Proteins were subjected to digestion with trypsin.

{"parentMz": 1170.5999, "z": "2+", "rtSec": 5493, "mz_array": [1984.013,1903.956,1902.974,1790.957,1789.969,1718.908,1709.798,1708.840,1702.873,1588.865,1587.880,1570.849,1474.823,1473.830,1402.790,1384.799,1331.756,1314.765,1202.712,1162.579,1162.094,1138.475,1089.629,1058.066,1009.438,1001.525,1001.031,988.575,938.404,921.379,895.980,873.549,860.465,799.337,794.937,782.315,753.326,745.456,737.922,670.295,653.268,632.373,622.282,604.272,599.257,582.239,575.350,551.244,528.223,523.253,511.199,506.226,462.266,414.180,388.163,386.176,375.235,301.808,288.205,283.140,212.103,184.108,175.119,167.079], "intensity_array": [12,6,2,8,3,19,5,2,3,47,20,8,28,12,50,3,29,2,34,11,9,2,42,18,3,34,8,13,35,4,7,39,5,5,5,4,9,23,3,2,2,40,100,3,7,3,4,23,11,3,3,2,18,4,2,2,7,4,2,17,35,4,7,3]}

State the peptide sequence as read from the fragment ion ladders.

The precursor sits at m/z 1170.5999 with charge 2+, so the neutral mass is 2339.185 Da.

y series | from C-terminus | start H2O + H+ (19.018):
y1 175.119: +156.101 = R
y2 288.205: +113.086 = L/I
y3 375.235: +87.030 = S
y4 462.266: +87.031 = S
y5 575.350: +113.084 = L/I
y6 632.373: +57.023 = G
y7 745.456: +113.083 = L/I
y8 873.549: +128.093 = K
y9 988.575: +115.026 = D
y10 1089.629: +101.054 = T
y11 1202.712: +113.083 = L/I
y12 1331.756: +129.044 = E
y13 1402.790: +71.034 = A
y14 1473.830: +71.040 = A
y15 1587.880: +114.050 = N
y16 1718.908: +131.028 = M
From the final y ion to the whole peptide (MH+): 621.28 = a gap, left open

From a start of one proton (1.007), the b ions read from the N-terminal end:
b(n) 551.244: +550.237 = a gap, left open
b(n) 622.282: +71.038 = A
b(n) 753.326: +131.044 = M
b(n) 938.404: +185.078 = a mass that would fit A + N, or G + Q
b(n) 1009.438: +71.034 = A
b(n) 1138.475: +129.037 = E

From these steps alone: {550.237}AMNAAELTDKLGLSSLR. Each L may be isoleucine.

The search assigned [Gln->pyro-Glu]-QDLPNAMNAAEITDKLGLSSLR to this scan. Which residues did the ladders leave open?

[Gln->pyro-Glu]-QDLPN weighs 550.239, for the gap of 550.237.
Total: 2339.179 Da calculated, 2339.185 Da from the precursor.

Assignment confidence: almost certain
Fragment assignments:
ion	m/z
y_1	175.119
internal PN-CO	184.108
internal PN	212.103
internal PNA	283.140
y_2	288.205
y_3	375.235
internal AMNA	388.163
internal PNAM	414.180
y_4	462.266
a_5	523.253
internal PNAMN	528.223
b_5	551.244
y_5	575.350
internal PNAMNA	599.257
b_6-H2O	604.272
b_6	622.282
y_6	632.373
y_7	745.456
b_7	753.326
y_8	873.549
b_9-NH3	921.379
b_9	938.404
y_9	988.575
y_19(2+)	1001.031
b_10	1009.438
y_10	1089.629
b_11	1138.475
parent-NH3(2+)	1162.094
y_11	1202.712
y_12	1331.756
y_13-H2O	1384.799
y_13	1402.790
y_14	1473.830
y_15-NH3	1570.849
y_15	1587.880
b_16	1708.840
y_16	1718.908
y_17	1789.969
y_19-NH3	1984.013